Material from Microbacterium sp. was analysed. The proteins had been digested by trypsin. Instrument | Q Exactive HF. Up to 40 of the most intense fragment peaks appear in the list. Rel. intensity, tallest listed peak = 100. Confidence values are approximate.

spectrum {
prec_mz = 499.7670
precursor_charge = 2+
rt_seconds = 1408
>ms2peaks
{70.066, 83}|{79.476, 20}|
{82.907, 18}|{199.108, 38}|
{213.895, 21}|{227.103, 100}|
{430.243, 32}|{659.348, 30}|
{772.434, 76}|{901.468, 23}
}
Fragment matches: 430.243 y4+, 659.348 y6+ +TQ, 772.434 y7+ +L, 901.468 y8+ +E, 227.103 b2+ +PE, 199.108 a2+, 70.066 Imm-P
Candidates:
1) PELTQPTGR | 0.99
Mass error: +0.2 ppm; Matched intensity: 87%; Cleavages seen: 4 of 8; Neutral mass: 997.519 Da